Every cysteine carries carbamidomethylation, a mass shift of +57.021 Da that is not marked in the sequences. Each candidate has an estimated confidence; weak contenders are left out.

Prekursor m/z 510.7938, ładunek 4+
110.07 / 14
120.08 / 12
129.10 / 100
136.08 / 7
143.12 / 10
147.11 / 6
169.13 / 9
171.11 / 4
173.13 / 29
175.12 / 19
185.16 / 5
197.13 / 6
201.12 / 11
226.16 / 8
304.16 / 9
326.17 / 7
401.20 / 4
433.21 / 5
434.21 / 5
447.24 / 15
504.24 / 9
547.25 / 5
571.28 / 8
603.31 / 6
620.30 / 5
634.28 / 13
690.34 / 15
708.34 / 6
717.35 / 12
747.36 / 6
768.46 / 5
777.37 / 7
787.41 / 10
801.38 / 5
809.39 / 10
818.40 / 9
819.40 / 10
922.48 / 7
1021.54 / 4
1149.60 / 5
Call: LKPKPIDVQVITHHMQR
How sure: low, 60%
Could also be: IKPKPVEVQVITHHMQR - very low, 30%
The fragments do not clearly separate these candidates.
Precursor neutral mass: 2039.146 Da
Assigned peaks for the first candidate: y1 175.12 | imm. H 110.07 | y6 809.39 | y13^2 787.41 | y4 571.28 | y5 708.34 | y3 434.21 | y9 1149.60 | y8 1021.54
Another precursor seems to contribute: SLQSVAEER (2+, m/z 509.76): b2 201.12 | y2 304.16 | y3 433.21 | y4 504.24 | y5 603.31 | y6 690.34 | y7 818.40

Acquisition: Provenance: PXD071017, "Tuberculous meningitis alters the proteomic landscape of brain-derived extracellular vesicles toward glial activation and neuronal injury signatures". Sample: Oryctolagus cuniculus. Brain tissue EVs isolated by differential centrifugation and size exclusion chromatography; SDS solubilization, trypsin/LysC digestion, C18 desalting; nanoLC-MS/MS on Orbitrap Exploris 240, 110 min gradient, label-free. The sample: material: brain-derived extracellular vesicles. The peptides result from digestion with trypsin. Source instrument: Orbitrap Exploris 240.